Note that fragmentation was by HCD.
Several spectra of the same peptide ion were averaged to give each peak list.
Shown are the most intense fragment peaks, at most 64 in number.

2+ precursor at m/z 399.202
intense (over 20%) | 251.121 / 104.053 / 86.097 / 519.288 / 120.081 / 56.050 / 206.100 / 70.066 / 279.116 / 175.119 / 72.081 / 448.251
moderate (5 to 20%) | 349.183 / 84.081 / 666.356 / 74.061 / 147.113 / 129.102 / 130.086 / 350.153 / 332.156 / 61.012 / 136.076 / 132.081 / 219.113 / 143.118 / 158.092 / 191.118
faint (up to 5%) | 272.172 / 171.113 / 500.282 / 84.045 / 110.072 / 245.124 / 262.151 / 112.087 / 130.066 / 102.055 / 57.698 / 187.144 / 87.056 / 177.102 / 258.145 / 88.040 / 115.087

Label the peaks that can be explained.
ion	m/z
a(2)	251.121
immonium M	104.053
y(5)	519.288
immonium F	120.081
b(2)	279.116
y(1)	175.119
immonium V	72.081
y(4)	448.251
y(3)	349.183
y(6)	666.356
b(3)	350.153
y(3)-NH3	332.156
int(FA)	219.113
int(AV-CO)	143.118
y(1)-NH3	158.092
int(FA-CO)	191.118
int(AV)	171.113
y(2)-NH3	245.124
y(2)	262.151
immonium R-NH3	112.087
int(AVS)	258.145

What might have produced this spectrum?
MFAVSSR (prob. 99%)

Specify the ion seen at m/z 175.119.
Ion y(1) is the peak at m/z 175.119: the last residue (R), charge 1+.

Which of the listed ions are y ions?
y1, y2, y3, y4, y5 and y6.